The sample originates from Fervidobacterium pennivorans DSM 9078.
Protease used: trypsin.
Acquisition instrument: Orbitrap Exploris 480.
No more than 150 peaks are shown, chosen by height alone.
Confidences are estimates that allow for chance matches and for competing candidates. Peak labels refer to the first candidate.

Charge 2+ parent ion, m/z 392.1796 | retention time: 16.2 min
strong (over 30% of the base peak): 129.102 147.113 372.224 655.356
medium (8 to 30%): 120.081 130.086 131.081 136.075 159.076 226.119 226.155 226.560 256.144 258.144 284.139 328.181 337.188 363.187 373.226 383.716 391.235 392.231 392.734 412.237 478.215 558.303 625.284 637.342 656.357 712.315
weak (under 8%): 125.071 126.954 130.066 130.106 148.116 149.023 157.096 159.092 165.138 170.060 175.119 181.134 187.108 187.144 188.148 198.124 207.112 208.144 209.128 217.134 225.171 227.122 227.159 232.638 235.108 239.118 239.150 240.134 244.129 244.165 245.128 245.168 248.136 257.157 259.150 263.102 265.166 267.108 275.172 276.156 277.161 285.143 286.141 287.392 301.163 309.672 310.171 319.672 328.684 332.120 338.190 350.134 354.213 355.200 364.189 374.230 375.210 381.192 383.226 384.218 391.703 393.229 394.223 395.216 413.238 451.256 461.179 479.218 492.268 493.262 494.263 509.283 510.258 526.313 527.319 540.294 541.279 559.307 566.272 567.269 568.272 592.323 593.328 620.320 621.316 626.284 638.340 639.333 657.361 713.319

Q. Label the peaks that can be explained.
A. 129.102 -> y1-H2O, 147.113 -> y1, 130.086 -> y1-NH3, 120.081 -> immonium F, 625.284 -> y5, 131.081 -> a2, 478.215 -> y4, 712.315 -> y6, 363.187 -> y3, 159.076 -> b2, 258.144 -> y2-H2O, 130.106 -> y1-H2O iso1, 626.284 -> y5 iso1, 713.319 -> y6 iso1, 148.116 -> y1 iso1, 479.218 -> y4 iso1, 276.156 -> y2, 364.189 -> y3 iso1, 259.150 -> y2-H2O iso1, 350.134 -> int(SFD)

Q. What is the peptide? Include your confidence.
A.
  ASFDSEK - very high, 99%

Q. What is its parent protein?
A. Large ribosomal subunit protein uL1 (rplA, H9UCM6), residues 179 to 185.

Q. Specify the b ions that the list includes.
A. b2.

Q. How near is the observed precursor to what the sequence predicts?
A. m/z calculated: 392.1796. Resulting error: 0.0 ppm.

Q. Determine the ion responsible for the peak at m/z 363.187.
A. m/z 363.187: y3, the last 3 residues (SEK), charge 1+.